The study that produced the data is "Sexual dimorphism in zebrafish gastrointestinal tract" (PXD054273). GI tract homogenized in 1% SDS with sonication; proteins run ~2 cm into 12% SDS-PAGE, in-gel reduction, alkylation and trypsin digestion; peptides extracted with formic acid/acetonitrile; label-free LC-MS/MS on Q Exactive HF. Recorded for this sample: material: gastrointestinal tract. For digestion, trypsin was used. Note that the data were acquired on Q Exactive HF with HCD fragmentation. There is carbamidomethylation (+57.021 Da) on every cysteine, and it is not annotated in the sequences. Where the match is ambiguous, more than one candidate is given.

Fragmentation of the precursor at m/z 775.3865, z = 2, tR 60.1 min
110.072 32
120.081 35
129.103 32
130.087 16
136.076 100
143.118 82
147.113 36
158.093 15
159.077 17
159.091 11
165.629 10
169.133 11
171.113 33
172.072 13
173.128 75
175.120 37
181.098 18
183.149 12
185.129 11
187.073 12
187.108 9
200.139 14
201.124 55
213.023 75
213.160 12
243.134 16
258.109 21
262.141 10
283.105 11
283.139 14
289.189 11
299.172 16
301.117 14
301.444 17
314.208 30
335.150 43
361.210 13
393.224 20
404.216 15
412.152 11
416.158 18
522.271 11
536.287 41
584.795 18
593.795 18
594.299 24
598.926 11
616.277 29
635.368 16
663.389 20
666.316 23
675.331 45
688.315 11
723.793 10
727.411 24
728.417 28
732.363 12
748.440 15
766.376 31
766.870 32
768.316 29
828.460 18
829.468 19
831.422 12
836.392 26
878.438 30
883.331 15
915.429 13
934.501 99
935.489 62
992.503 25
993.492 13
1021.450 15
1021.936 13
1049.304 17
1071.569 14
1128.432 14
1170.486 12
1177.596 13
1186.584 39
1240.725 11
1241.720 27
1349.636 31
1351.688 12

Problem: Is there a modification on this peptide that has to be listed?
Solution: Nope.

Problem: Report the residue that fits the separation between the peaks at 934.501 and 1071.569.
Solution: The gap comes to 137.068. The residue that fits is histidine (H), residue mass 137.059.

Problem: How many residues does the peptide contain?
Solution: Residues: 13.

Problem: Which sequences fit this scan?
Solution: SIYDHGELLEFAR
Estimated confidence: 0.99

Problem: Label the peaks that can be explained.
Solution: 136.076 -> Imm-Y, 934.501 -> y8, 173.128 -> a2, 201.124 -> b2, 675.331 -> y11++, 536.287 -> y9++, 1186.584 -> y10, 175.120 -> y1, 120.081 -> Imm-F, 766.870 -> precursor-NH3++, 110.072 -> Imm-H, 766.376 -> precursor-H2O++, 1349.636 -> y11, 616.277 -> b5, 594.299 -> y10++ 13C, 666.316 -> y11-H2O++, 393.224 -> y3, 593.795 -> y10++, 416.158 -> YDH internal, 584.795 -> y10-H2O++, 159.077 -> GE-CO internal, 243.134 -> EL internal, 158.093 -> y1-NH3, 748.440 -> y6, 1071.569 -> y9, 915.429 -> b8, 187.073 -> GE internal, 522.271 -> y4

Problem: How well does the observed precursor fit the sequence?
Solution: Calculated m/z: 775.3859; error: +0.8 ppm.

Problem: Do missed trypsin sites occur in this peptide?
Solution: None were missed.